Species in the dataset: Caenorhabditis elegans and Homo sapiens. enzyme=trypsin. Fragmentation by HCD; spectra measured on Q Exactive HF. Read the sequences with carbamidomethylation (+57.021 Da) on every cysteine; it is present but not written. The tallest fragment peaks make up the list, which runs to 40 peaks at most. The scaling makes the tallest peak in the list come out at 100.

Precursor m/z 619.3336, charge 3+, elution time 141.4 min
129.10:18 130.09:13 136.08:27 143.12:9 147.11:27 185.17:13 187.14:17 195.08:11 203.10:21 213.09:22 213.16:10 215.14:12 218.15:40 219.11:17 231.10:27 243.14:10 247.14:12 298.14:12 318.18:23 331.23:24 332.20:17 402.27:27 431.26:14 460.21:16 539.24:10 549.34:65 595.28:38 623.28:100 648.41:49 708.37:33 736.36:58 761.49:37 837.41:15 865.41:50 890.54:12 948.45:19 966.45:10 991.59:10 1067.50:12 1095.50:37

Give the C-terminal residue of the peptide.
Lysine, i.e. K.

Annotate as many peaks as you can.
  147.11 y1
  218.15 y2
  331.23 y3
  402.27 y4
  549.34 y5
  648.41 y6
  761.49 y7
  890.54 y8
  991.59 y9
  460.21 b4
  623.28 b5
  736.36 b6
  865.41 b7
  966.45 b8
  1095.50 b9
  129.10 y1-H2O
  130.09 y1-NH3
  948.45 b8-H2O
  539.24 b9-H2O^2
  595.28 a5
  708.37 a6
  837.41 a7
  1067.50 a9
  185.17 internal-LV-CO
  203.10 internal-ET-CO
  213.09 internal-ET-H2O
  213.16 internal-LV
  215.14 internal-IE-CO
  219.11 internal-FA
  231.10 internal-ET
  243.14 internal-IE
  247.14 internal-VF
  318.18 internal-VFA
  332.20 internal-FAL
  431.26 internal-LVFA
  136.08 imm. Y

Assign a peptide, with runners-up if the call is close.
* SRESYIETELVFALAK, probability 99%

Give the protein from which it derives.
Probable clathrin heavy chain 1 (chc-1, P34574, Caenorhabditis elegans), residues 1166 to 1181.